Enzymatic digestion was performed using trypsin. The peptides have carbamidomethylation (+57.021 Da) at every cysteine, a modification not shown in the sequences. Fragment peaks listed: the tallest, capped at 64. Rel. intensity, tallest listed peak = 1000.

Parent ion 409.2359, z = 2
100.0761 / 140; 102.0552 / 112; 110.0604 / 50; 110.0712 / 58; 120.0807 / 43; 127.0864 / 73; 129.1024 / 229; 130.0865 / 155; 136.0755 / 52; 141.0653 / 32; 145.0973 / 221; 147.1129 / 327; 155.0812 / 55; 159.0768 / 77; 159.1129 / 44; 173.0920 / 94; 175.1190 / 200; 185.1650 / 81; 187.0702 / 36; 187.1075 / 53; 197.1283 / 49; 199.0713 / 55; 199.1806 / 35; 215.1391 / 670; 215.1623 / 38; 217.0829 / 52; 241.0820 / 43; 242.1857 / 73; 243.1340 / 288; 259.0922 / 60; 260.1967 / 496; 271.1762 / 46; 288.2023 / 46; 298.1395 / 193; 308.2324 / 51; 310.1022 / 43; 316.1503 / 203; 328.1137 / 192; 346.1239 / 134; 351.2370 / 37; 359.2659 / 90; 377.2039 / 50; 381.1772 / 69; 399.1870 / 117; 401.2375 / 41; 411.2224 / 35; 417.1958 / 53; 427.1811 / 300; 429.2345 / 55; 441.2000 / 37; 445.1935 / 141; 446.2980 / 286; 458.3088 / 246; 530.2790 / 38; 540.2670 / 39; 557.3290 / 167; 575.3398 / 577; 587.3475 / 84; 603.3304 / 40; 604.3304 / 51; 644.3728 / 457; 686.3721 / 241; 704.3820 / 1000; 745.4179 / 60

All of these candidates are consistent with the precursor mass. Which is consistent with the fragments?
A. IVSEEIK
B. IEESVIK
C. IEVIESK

(B)

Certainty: 99%
Fragment annotation:
immonium E: 102.0552
y1-H2O: 129.1024
y1-NH3: 130.0865
y1: 147.1129
internal-SV-CO: 159.1129
internal-SV: 187.1075
internal-ES-H2O: 199.0713
a2: 215.1391
internal-ES: 217.0829
internal-EE-H2O: 241.0820
y2-H2O: 242.1857
b2: 243.1340
internal-EE: 259.0922
y2: 260.1967
internal-ESV-H2O: 298.1395
internal-ESV: 316.1503
internal-EES-H2O: 328.1137
internal-EES: 346.1239
y3: 359.2659
internal-ESVI: 429.2345
b4-H2O: 441.2000
internal-EESV: 445.1935
y4: 446.2980
b5-H2O: 540.2670
y5-H2O: 557.3290
y5: 575.3398
y6-H2O: 686.3721
y6: 704.3820